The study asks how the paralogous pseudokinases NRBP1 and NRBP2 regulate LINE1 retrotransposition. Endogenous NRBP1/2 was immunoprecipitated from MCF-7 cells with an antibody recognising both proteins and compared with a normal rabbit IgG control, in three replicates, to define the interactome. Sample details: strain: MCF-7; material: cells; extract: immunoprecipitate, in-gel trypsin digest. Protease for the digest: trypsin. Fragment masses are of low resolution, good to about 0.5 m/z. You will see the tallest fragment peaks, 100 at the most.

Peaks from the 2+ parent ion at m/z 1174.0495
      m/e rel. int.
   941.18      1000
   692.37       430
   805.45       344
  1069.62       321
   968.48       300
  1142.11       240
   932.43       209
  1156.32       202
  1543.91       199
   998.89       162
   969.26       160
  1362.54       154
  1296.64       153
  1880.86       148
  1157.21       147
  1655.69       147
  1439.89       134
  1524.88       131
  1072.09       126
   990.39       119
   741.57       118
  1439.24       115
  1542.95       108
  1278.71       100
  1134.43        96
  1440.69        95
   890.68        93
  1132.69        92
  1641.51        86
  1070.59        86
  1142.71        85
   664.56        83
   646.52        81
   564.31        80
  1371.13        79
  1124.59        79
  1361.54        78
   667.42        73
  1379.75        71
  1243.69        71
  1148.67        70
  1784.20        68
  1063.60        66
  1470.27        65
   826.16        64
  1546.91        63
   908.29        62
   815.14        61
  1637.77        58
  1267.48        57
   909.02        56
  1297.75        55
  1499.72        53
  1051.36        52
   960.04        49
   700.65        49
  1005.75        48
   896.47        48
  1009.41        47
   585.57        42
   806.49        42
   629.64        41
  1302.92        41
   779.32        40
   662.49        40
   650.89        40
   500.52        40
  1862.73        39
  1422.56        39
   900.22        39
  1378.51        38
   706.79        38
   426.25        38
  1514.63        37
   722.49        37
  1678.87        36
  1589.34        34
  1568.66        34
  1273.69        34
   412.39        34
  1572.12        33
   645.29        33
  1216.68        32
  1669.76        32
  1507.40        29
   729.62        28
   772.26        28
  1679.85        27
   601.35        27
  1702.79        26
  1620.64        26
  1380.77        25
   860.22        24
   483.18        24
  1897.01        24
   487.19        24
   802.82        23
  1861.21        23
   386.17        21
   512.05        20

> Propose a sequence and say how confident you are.
1. GFFDPNTEE[Methyl]NLTYLQLM[Oxidation]ER (confidence 0.90)

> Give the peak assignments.
* 692.37 = y5
* 779.32 = b7
* 805.45 = y6
* 806.49 = y6 isotope
* 908.29 = b8
* 941.18 = y15++
* 968.48 = y7
* 998.89 = y16++
* 1051.36 = b9
* 1069.62 = y8
* 1070.59 = y8 isotope
* 1072.09 = y17++
* 1278.71 = b11 or y10-H2O
* 1296.64 = y10
* 1297.75 = y10 isotope
* 1361.54 = b12-H2O
* 1362.54 = b12-NH3
* 1379.75 = b12
* 1380.77 = b12 isotope
* 1439.89 = y11
* 1524.88 = b13-H2O
* 1568.66 = y12
* 1637.77 = b14-H2O
* 1655.69 = b14
* 1669.76 = y13
* 1880.86 = y15
* 1897.01 = b16

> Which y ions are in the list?
y5, y6, y7, y8, y10, y11, y12, y13, y15, y16 and y17.

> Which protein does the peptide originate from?
Plectin (PLEC, Q15149), residues 4226 to 4244.

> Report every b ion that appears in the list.
b7, b8, b9, b12, b14 and b16.

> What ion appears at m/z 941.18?
At m/z 941.18: y15++, corresponding to the last 15 residues (PNTEENLTYLQLMER), charge 2+.